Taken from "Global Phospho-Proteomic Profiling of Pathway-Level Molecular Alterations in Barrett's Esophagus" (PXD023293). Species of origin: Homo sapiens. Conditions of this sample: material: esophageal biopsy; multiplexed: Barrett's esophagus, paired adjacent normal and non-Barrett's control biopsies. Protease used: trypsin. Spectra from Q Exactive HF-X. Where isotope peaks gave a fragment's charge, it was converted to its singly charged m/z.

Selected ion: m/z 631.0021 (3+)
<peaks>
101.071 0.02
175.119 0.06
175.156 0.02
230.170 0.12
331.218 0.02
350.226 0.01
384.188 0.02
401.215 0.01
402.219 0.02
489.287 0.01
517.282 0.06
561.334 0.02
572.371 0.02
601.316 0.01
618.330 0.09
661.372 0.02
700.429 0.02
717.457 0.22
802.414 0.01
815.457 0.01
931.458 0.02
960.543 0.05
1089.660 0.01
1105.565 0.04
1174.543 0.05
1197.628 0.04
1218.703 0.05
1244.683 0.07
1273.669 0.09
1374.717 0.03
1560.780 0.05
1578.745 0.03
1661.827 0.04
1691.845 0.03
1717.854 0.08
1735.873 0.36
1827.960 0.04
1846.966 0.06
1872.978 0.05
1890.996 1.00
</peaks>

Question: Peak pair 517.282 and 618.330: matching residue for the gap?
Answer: The interval measures 101.048 and matches threonine (T), residue mass 101.048.

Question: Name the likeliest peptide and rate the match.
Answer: (tmt)-TGETPSEQDQGK(tmt)R (99%)

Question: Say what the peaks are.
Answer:
175.12,y1
717.46,y4
960.54,y6
1273.67,y9
1374.72,y10
1560.78,y12
331.22,b1
517.28,b3
618.33,b4
802.41,b6
931.46,b7
1174.54,b9
572.37,y3-17
700.43,y4-17
815.46,y5-17
489.29,a3
1891.00,parent
101.07,immonium Q
230.17,tag ion

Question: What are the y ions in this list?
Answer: y1, y4, y6, y9, y10 and y12.

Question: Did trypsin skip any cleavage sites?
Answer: 1 in total, after K12.

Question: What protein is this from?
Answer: Large ribosomal subunit protein bL32m (MRPL32, Q9BYC8), residues 161 to 173.